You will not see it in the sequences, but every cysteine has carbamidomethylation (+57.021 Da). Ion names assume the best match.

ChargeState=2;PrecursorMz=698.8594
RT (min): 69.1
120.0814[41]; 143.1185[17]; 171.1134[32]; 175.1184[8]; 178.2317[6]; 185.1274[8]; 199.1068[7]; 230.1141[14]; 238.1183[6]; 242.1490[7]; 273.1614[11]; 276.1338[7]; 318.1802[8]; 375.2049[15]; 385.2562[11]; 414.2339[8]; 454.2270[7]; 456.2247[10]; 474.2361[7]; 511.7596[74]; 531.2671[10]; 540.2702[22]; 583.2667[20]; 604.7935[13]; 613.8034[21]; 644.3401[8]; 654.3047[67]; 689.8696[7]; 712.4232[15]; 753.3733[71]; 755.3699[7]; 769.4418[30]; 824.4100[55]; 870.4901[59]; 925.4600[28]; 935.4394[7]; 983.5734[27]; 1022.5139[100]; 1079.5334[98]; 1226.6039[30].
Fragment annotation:
m/z 175.1184: y1 +R
m/z 583.2667: y4 +CTF
m/z 654.3047: y5 +A
m/z 753.3733: y6 +V
m/z 824.4100: y7 +A
m/z 925.4600: y8 +T
m/z 1022.5139: y9 +P
m/z 511.7596: y9^2+
m/z 1079.5334: y10 +G
m/z 540.2702: y10^2+
m/z 1226.6039: y11 +F
m/z 613.8034: y11^2+
m/z 171.1134: b2 +VA
m/z 318.1802: b3 +F
m/z 375.2049: b4 +G
m/z 644.3401: b7 +PTA
m/z 454.2270: y8-H2O^2+
m/z 531.2671: y10-H2O^2+
m/z 604.7935: y11-H2O^2+
m/z 143.1185: a2
m/z 199.1068: int. PT
m/z 242.1490: int. AVA
m/z 276.1338: int. AFG
m/z 120.0814: F immonium
Peptide call: VAFGPTAVACTFR [confident, 99%]
Modifications: only the fixed ones | Elemental formula: C63H97N17O17S | Precursor error: +5.3 ppm | Bonds covered: 9 of 12 | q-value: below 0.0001 | Measured neutral mass: 1395.704 Da | Order taken from the database: V1-A2, C10-F12
Likely co-fragmented peptide: LATQLTGPVMPIR (2+), giving b2 185.1274, y3 385.2562, b4 414.2339, y6 712.4232, y7 769.4418, y8 870.4901, y9 983.5734

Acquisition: Enzyme: trypsin. Instrument used: Orbitrap Fusion Lumos. Fragmentation used: HCD.